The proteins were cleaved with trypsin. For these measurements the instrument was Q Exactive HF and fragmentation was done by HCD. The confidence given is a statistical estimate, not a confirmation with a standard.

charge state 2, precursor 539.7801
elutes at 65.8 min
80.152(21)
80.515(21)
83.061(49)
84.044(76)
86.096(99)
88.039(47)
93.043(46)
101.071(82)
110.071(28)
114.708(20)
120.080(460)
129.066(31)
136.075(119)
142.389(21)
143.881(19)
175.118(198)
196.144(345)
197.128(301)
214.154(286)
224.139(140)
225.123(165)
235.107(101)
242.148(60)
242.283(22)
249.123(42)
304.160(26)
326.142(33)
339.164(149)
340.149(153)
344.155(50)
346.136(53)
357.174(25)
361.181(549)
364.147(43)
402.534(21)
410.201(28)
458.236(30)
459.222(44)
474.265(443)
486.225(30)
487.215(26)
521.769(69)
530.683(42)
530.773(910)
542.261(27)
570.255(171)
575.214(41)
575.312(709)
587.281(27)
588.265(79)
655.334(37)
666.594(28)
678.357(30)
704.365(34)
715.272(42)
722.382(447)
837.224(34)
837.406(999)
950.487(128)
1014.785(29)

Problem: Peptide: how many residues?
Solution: Number of residues: 9.

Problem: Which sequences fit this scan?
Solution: {"QLDFTIGER": 0.99}

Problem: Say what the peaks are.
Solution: imm(E-H2O) (84.044), imm(L/I) (86.096), imm(D) (88.039), a1 (101.071), imm(F) (120.080), y1 (175.118), a2 (214.154), b2-H2O (224.139), b2-NH3 (225.123), b2 (242.148), FT internal (249.123), y2 (304.160), b3-H2O (339.164), b3-NH3 (340.149), y3-NH3 (344.155), DFT-H2O internal (346.136), b3 (357.174), y3 (361.181), DFT internal (364.147), y7-H2O++ (410.201), y4 (474.265), b4-NH3 (487.215), parent-H2O++ (530.773), y5 (575.312), b5-H2O (587.281), b5-NH3 (588.265), y6-H2O (704.365), y6 (722.382), y7 (837.406), y8 (950.487)